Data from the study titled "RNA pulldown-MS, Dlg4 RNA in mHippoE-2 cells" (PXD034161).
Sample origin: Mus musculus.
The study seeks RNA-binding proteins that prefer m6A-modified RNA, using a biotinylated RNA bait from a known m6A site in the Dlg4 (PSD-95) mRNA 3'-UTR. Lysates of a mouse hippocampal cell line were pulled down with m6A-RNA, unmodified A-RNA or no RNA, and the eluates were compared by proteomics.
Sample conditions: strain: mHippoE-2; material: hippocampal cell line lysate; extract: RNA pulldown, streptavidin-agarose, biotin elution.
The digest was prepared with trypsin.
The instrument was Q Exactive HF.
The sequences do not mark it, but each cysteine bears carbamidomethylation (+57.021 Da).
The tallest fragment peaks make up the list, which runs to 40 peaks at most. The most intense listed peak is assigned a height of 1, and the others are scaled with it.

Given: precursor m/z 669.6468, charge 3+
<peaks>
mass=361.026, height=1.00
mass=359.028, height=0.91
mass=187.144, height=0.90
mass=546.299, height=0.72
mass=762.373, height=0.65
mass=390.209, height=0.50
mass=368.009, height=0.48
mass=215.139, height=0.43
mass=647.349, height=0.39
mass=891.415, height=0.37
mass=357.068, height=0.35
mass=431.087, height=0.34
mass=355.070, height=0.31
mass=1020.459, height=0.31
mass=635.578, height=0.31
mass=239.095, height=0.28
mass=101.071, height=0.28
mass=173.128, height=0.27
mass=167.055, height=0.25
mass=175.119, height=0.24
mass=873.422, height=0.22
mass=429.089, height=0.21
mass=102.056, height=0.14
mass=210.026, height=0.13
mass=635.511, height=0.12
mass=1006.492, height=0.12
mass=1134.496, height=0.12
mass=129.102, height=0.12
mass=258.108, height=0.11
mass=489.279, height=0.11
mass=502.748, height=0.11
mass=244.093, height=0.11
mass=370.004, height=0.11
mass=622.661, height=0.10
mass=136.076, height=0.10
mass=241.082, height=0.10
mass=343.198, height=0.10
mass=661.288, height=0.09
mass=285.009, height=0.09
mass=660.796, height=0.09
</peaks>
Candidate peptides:
- TIQESSNLNEEDTGVTNR [confident, 99%]
Monoisotopic mass: 2005.9189 Da
Mass error: -0.1 ppm
Intensity explained: 49%
Backbone bonds with an ion: 11 of 17
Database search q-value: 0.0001
Precursor neutral mass: 2005.919 Da
Stretches of unproven order: T1-I2, E4-L8, T16-N17
Matched peaks:
- imm Q, 101.071
- imm E, 102.056
- y1, 175.119
- a2, 187.144
- b2, 215.139
- int(NE), 244.093
- int(QE), 258.108
- b3, 343.198
- y3, 390.209
- y4, 489.279
- y5, 546.299
- y6, 647.349
- y7, 762.373
- b8, 873.422
- y8, 891.415
- y9, 1020.459
- y10, 1134.496